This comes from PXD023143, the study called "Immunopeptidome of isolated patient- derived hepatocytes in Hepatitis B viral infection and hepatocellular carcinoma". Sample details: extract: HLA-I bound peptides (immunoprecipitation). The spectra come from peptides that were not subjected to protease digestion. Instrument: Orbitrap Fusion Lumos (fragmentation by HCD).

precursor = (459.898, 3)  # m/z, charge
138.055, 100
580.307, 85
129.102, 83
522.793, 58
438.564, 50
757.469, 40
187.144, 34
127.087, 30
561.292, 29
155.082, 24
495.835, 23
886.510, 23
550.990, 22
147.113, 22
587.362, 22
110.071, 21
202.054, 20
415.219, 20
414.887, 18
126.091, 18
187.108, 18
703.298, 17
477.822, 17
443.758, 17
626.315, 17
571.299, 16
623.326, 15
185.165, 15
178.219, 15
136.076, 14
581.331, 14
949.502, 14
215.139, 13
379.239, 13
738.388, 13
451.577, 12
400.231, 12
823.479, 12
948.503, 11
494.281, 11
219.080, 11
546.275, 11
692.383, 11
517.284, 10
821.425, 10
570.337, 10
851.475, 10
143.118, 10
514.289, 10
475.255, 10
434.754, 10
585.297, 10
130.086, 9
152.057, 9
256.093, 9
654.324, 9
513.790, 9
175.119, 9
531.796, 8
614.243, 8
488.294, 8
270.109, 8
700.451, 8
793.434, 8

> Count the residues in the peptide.
The peptide has 13 residues.

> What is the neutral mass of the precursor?
With 1.00728 as the proton mass, (m/z − 1.00728) × 3 = 1376.672 Da.

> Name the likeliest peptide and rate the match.
* AM[Oxidation]DGTEGLVRGQK (secure, 99%)

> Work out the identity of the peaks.
129.102 -> y1-H2O | 130.086 -> y1-NH3 | 147.113 -> y1 | 155.082 -> b2-CH4SO | 219.080 -> b2 | 270.109 -> b3-CH4SO | 379.239 -> y7^2+ | 434.754 -> y8-H2O^2+ | 438.564 -> prec-CH4SO^3+ | 443.758 -> y8^2+ | 488.294 -> y4 | 494.281 -> y9^2+ | 513.790 -> y10-H2O^2+ | 514.289 -> y10-H2O^2+ isotope | 522.793 -> y10^2+ | 570.337 -> y5-NH3 | 571.299 -> y11-H2O^2+ | 580.307 -> y11^2+ | 587.362 -> y5 | 614.243 -> b7-CH4SO | 700.451 -> y6 | 757.469 -> y7 | 886.510 -> y8

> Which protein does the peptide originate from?
ATP synthase F(1) complex subunit beta, mitochondrial (ATP5F1B, P06576), residues 112 to 124.